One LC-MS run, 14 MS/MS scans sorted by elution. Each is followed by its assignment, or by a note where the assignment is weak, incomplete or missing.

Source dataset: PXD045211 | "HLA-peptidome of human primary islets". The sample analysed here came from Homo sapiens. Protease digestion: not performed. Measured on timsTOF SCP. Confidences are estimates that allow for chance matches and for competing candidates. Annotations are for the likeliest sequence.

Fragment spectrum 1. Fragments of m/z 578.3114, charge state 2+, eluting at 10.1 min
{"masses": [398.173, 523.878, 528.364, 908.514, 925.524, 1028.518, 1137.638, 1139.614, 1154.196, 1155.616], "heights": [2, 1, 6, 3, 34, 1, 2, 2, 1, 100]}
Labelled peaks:
- 528.364: y4
- 925.524: y8
- 908.514: y8-NH3
- 1155.616: parent
- 398.173: PNAD internal
Possible peptides:
* TEPNADPRKK: low

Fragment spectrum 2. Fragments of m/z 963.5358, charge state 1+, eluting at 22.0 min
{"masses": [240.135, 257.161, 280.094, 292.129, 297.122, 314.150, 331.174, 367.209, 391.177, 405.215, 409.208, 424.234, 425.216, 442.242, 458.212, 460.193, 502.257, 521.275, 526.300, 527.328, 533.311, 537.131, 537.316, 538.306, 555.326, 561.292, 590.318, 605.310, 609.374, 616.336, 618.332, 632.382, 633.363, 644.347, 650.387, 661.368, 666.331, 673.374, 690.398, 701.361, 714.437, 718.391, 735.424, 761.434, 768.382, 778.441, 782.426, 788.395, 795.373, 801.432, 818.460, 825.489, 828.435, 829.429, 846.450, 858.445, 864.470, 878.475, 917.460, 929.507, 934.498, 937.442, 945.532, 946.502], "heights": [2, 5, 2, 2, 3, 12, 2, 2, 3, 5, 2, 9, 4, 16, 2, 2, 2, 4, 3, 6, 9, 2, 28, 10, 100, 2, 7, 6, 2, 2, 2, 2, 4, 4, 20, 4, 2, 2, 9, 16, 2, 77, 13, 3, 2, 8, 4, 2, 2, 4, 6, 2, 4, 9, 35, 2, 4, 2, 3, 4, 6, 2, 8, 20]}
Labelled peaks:
- 409.208: y3 +YQV
- 650.387: y5 +KL
- 778.441: y6 +Q
- 314.150: b3 +GQQ
- 442.242: b4 +K
- 555.326: b5 +L
- 718.391: b6 +Y
- 846.450: b7 +Q
- 633.363: y5-NH3
- 424.234: b4-H2O
- 425.216: b4-NH3
- 537.316: b5-H2O
- 538.306: b5-NH3
- 701.361: b6-NH3
- 828.435: b7-H2O
- 829.429: b7-NH3
- 527.328: a5
- 690.398: a6
- 818.460: a7
- 946.502: parent-NH3
- 257.161: QK internal
- 292.129: YQ internal
- 405.215: LYQ internal
- 533.311: QKLY internal
Possible peptides:
* GQQKLYQV: high

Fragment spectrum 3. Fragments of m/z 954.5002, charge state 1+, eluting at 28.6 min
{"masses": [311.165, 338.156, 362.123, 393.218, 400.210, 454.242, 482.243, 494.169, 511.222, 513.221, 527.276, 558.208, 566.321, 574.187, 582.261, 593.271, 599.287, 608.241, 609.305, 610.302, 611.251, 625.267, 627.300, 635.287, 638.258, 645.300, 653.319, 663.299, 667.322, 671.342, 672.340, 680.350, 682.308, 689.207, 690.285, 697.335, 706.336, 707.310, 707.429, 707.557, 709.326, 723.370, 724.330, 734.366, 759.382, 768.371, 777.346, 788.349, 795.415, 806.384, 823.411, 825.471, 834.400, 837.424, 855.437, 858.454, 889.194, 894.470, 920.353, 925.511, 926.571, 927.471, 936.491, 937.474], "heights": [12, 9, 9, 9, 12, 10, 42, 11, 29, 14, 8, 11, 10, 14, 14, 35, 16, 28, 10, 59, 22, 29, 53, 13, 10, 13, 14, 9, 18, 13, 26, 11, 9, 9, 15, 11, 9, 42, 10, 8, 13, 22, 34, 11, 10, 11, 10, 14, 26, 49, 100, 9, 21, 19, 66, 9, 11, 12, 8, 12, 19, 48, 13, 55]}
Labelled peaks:
- 855.437: y8
- 311.165: b3 +VPN
- 482.243: b5 +NG
- 610.302: b6 +Q
- 724.330: b7 +N
- 823.411: b8 +V
- 627.300: y6-NH3
- 593.271: b6-NH3
- 706.336: b7-H2O
- 707.310: b7-NH3
- 806.384: b8-NH3
- 454.242: a5
- 795.415: a8
- 936.491: parent-H2O
- 937.474: parent-NH3
- 511.222: PNNGQ internal
- 625.267: PNNGQN internal
Possible peptides:
* VPNNGQNVL: high

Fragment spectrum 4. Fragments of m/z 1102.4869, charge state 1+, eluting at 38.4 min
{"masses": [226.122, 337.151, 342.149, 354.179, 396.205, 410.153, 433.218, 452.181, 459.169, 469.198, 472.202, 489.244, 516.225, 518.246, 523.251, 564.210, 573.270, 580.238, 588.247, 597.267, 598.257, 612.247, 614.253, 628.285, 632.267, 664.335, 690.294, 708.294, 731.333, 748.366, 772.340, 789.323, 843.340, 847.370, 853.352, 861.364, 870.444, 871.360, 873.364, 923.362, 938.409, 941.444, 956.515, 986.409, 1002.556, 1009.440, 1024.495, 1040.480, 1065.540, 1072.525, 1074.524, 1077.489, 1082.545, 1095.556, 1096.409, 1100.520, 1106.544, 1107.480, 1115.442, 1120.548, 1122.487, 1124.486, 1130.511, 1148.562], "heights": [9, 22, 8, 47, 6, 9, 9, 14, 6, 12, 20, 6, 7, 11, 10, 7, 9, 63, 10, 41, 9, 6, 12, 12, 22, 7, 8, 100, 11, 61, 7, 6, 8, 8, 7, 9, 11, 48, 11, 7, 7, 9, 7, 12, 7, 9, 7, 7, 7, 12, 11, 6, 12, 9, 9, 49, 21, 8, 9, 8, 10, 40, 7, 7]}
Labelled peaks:
- 523.251: y4
- 748.366: y6 +PQ
- 452.181: b4
- 580.238: b5 +Q
- 708.294: b6 +Q
- 871.360: b7 +Y
- 731.333: y6-NH3
- 690.294: b6-H2O
- 853.352: b7-H2O
- 354.179: PQQ internal
- 469.198: QDPQ internal
Possible peptides:
* (-17.03)-QQDPQQYNV: high

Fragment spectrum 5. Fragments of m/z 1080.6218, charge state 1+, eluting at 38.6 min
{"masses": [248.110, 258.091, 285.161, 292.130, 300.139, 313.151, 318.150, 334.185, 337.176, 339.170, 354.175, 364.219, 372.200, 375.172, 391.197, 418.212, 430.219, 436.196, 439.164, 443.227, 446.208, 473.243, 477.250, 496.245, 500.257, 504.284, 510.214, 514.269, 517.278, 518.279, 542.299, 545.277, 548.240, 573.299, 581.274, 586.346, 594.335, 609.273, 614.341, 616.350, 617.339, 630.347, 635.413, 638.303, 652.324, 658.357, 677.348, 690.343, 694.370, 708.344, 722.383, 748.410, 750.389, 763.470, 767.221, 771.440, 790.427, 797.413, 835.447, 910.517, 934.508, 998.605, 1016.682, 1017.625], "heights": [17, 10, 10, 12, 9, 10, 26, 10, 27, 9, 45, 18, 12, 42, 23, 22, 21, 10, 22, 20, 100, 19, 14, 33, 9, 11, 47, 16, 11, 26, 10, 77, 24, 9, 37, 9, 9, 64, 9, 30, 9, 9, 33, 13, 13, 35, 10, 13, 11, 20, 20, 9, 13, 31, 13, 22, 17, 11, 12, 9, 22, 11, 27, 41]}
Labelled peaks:
- 635.413: y5
- 763.470: y7 +GA
- 910.517: y8 +M(+15.99)
- 318.150: b3 +AVM(+15.99)
- 375.172: b4 +G
- 446.208: b5 +A
- 609.273: b6 +Y
- 708.344: b7 +V
- 934.508: b9 +LL
- 545.277: b6-CH4SO
- 690.343: b7-H2O
- 418.212: a5
- 581.274: a6
- 292.130: GAY internal
- 391.197: GAYV internal
- 439.164: M(+15.99)GAY internal
Possible peptides:
* AVM(+15.99)GAYVLLK: high

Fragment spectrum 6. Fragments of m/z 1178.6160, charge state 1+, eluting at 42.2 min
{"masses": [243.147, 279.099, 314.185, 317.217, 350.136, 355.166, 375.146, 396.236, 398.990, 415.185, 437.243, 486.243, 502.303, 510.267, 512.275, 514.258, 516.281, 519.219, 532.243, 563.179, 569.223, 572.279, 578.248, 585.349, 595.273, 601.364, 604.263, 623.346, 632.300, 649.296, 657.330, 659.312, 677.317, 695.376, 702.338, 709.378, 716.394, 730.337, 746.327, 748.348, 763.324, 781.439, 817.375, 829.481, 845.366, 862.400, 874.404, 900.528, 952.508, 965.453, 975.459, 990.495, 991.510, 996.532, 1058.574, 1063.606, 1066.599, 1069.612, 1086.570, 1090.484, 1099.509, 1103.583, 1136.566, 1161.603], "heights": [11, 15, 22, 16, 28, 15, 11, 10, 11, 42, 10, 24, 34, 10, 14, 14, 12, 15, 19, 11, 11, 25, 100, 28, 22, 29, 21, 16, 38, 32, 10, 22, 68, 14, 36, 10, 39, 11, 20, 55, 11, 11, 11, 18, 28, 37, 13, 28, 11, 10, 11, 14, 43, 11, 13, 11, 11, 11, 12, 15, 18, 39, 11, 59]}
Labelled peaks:
- 317.217: y3 +KIG
- 502.303: y5 +AN
- 601.364: y6 +V
- 716.394: y7 +D
- 829.481: y8 +L
- 900.528: y9 +A
- 279.099: b2 +YD
- 350.136: b3 +A
- 578.248: b5 +LD
- 677.317: b6 +V
- 748.348: b7 +A
- 862.400: b8 +N
- 990.495: b9 +K
- 1103.583: b10 +I
- 659.312: b6-H2O
- 730.337: b7-H2O
- 845.366: b8-NH3
- 1086.570: b10-NH3
- 1161.603: parent-NH3
- 243.147: NK internal
- 314.185: ANK internal
- 415.185: DALD internal
Possible peptides:
* YDALDVANKIG: high

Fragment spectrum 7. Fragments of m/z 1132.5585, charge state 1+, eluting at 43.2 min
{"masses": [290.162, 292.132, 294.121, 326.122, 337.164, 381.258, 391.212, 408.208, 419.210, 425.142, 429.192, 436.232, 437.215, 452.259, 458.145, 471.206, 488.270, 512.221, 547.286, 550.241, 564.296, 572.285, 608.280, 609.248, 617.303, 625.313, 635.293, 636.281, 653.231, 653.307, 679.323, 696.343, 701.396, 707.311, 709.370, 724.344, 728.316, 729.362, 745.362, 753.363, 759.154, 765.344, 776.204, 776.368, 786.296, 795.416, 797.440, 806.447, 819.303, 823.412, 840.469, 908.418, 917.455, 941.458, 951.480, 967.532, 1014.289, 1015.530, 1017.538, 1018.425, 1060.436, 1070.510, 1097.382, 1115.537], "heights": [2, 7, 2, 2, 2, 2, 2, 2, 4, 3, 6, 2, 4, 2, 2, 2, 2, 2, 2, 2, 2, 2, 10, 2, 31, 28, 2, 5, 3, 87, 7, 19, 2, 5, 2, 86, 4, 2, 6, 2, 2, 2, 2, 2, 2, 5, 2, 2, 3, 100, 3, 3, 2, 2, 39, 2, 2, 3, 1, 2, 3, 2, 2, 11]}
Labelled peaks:
- 617.303: y5
- 745.362: y6 +Q
- 908.418: y7 +Y
- 653.307: b5
- 724.344: b6 +A
- 823.412: b7 +V
- 951.480: b8 +Q
- 292.132: y2-H2O
- 635.293: b5-H2O
- 636.281: b5-NH3
- 707.311: b6-NH3
- 625.313: a5
- 696.343: a6
- 795.416: a7
- 1115.537: parent-NH3
- 337.164: QHA internal
- 429.192: YQH internal
- 436.232: QHAV internal
Possible peptides:
* (-17.03)-QLYQHAVQY: high

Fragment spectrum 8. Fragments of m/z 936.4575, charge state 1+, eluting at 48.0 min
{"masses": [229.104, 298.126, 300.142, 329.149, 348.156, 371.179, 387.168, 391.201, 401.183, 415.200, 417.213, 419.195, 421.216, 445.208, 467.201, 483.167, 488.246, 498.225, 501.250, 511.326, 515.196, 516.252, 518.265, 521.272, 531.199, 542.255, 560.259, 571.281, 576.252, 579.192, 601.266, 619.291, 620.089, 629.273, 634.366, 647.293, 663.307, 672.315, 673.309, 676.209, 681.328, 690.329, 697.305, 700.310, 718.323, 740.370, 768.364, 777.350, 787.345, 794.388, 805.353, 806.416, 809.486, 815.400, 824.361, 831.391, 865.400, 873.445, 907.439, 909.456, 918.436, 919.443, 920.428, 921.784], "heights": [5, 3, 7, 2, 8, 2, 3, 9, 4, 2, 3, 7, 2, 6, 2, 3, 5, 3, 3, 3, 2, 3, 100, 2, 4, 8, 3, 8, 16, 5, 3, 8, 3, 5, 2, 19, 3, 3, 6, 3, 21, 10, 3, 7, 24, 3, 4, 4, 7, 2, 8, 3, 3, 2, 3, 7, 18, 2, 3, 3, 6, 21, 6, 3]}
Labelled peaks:
- 421.216: y4
- 518.265: y5 +P
- 681.328: y6 +Y
- 768.364: y7 +S
- 865.400: y8 +P
- 419.195: b4
- 516.252: b5 +P
- 647.293: b6 +M
- 718.323: b7 +A
- 805.353: b8 +S
- 663.307: y6-H2O
- 401.183: b4-H2O
- 498.225: b5-H2O
- 629.273: b6-H2O
- 700.310: b7-H2O
- 787.345: b8-H2O
- 391.201: a4
- 488.246: a5
- 619.291: a6
- 690.329: a7
- 918.436: parent-H2O
- 919.443: parent-NH3
- 229.104: PM internal
- 300.142: PMA internal
- 348.156: PSY internal
- 387.168: PMAS internal
- 445.208: PSYP internal
- 576.252: PSYPM internal
Possible peptides:
* APSYPMASL: high

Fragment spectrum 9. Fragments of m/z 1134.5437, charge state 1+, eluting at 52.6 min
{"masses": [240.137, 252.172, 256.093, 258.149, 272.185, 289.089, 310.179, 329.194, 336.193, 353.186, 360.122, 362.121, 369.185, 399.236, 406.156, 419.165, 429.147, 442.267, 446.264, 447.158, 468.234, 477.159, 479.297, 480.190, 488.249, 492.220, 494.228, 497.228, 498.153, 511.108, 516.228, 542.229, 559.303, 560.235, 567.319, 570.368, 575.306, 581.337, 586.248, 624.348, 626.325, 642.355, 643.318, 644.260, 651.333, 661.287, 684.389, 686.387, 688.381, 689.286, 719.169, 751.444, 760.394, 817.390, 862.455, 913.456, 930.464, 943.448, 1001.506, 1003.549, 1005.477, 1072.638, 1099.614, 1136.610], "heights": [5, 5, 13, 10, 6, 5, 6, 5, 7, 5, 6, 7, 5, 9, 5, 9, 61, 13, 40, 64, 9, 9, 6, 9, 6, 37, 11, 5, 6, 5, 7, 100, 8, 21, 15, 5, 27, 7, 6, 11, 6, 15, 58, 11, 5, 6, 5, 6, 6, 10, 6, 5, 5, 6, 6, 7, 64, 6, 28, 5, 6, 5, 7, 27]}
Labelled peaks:
- 446.264: y4
- 575.306: y5 +E
- 688.381: y6 +L
- 289.089: b2 +(+42.01)-MD
- 360.122: b3 +A
- 447.158: b4 +S
- 560.235: b5 +L
- 689.286: b6 +E
- 817.390: b7 +K
- 930.464: b8 +I
- 1001.506: b9 +A
- 542.229: b5-H2O
- 913.456: b8-NH3
- 419.165: a4
- 661.287: a6
- 240.137: EK-H2O internal
- 258.149: EK internal
- 442.267: EKIA internal
Possible peptides:
* (+42.01)-MDASLEKIAD: high

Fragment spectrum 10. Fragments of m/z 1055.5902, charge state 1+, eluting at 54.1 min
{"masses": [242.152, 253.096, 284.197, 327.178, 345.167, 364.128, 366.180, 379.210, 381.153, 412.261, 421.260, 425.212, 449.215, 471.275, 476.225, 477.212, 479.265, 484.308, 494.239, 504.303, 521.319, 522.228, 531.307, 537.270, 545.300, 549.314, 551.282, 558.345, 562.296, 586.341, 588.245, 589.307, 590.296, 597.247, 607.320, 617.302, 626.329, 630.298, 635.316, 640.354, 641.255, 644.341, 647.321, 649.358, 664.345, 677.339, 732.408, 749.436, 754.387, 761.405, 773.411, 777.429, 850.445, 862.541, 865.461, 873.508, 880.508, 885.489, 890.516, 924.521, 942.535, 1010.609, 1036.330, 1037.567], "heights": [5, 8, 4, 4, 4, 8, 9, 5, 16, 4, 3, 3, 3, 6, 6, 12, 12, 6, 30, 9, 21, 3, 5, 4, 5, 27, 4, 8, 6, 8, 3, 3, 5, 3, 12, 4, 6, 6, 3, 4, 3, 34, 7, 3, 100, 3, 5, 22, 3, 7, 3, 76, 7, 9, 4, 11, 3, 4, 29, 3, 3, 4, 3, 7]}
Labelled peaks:
- 644.341: y5
- 885.489: y7 +IQ
- 284.197: b3 +GII
- 412.261: b4 +Q
- 549.314: b5 +H
- 664.345: b6 +D
- 777.429: b7 +L
- 890.516: b8 +I
- 626.329: y5-H2O
- 754.387: y6-H2O
- 531.307: b5-H2O
- 647.321: b6-NH3
- 521.319: a5
- 749.436: a7
- 1037.567: parent-H2O
- 242.152: IQ internal
- 253.096: HD internal
- 366.180: HDL internal
- 379.210: IQH internal
- 381.153: QHD internal
- 479.265: HDLI internal
- 494.239: IQHD internal
Possible peptides:
* GIIQHDLIF: high

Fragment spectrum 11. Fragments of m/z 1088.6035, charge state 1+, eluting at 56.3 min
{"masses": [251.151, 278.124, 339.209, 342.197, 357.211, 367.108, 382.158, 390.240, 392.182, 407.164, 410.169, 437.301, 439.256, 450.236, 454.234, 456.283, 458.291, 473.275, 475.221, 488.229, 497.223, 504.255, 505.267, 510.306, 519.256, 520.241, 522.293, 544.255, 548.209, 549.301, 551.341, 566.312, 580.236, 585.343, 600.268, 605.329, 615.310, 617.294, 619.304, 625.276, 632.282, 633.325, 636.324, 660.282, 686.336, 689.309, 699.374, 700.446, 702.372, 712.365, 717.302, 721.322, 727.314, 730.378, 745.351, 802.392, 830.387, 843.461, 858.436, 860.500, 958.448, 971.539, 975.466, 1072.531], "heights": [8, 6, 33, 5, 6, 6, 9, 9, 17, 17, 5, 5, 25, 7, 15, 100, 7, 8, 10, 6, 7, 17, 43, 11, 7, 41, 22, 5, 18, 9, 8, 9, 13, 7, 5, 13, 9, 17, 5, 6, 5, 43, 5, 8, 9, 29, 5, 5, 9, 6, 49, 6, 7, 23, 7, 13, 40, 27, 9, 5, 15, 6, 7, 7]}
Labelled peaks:
- 456.283: y4
- 699.374: y6 +DQ
- 390.240: b3 +LLY
- 505.267: b4 +D
- 633.325: b5 +Q
- 730.378: b6 +P
- 843.461: b7 +L
- 439.256: y4-NH3
- 615.310: b5-H2O
- 712.365: b6-H2O
- 605.329: a5
- 339.209: QPL internal
- 392.182: LYD internal
- 407.164: YDQ internal
- 454.234: DQPL internal
- 520.241: LYDQ internal
Possible peptides:
* LLYDQPLQV: high

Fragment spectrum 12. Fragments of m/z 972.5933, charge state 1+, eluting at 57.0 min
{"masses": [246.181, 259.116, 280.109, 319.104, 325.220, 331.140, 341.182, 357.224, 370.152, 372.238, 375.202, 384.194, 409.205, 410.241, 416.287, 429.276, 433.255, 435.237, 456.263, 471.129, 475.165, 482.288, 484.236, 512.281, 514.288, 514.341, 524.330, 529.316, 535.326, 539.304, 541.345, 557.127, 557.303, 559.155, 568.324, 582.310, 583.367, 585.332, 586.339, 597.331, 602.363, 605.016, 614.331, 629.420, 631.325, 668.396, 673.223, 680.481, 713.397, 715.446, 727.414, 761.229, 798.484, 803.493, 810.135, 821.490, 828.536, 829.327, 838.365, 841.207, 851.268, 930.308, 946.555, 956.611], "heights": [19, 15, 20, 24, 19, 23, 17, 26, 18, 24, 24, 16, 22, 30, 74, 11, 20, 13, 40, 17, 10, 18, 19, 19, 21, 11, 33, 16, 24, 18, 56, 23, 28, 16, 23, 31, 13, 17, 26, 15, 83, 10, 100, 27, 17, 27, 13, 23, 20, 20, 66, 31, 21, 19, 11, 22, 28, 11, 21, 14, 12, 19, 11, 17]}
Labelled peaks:
- 246.181: y2 +VK
- 416.287: y4 +GL
- 602.363: y5 +W
- 715.446: y6 +L
- 828.536: y7 +L
- 557.303: b5
- 614.331: b6 +G
- 727.414: b7 +L
- 585.332: y5-NH3
- 539.304: b5-H2O
- 529.316: a5
- 586.339: a6
- 456.263: WGLV internal
Possible peptides:
* GSLLWGLVK: high

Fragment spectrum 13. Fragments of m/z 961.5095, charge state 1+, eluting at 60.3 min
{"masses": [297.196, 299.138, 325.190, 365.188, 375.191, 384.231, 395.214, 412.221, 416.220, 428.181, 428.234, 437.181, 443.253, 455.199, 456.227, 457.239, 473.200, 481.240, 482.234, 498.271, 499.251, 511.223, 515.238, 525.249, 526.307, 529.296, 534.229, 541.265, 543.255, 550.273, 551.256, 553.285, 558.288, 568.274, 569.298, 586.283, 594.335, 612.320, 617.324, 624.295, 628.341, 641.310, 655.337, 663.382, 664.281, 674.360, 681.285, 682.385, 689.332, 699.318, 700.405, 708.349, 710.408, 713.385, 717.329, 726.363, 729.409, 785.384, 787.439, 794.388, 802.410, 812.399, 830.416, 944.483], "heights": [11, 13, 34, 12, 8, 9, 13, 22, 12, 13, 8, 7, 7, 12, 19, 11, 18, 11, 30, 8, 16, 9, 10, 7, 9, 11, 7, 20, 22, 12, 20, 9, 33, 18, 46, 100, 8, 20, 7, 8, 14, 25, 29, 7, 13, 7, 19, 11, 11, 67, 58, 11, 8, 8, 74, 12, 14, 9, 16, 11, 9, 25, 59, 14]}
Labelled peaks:
- 700.405: y6
- 787.439: y7 +S
- 473.200: b5
- 586.283: b6 +I
- 717.329: b7 +M
- 830.416: b8 +L
- 568.274: b6-H2O
- 699.318: b7-H2O
- 812.399: b8-H2O
- 558.288: a6
- 689.332: a7
- 802.410: a8
- 944.483: parent-NH3
- 299.138: SPN internal
- 325.190: PNI internal
- 412.221: SPNI internal
- 456.227: PNIM internal
Possible peptides:
* SSSPNIMLL: high

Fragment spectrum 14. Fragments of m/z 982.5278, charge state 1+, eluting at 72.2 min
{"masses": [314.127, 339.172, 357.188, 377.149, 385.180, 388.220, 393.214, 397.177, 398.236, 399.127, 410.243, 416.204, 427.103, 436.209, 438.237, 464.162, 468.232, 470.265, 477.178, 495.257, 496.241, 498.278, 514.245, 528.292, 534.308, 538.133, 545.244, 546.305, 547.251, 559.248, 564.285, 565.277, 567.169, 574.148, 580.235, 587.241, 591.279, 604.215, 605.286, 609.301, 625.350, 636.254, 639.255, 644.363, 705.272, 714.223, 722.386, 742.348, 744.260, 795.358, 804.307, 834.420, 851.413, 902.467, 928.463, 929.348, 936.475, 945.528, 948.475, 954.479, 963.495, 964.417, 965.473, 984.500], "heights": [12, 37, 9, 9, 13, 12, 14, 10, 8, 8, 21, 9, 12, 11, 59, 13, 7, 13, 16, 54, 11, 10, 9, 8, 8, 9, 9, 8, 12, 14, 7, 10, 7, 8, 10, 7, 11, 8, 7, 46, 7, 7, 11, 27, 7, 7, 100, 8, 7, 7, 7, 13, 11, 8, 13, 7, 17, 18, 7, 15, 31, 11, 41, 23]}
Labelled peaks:
- 644.363: y6
- 438.237: b4
- 495.257: b5 +G
- 609.301: b6 +N
- 722.386: b7 +L
- 470.265: y4-H2O
- 410.243: a4
- 385.180: NVGN internal
Possible peptides:
* (-17.03)-QINVGNLEL: high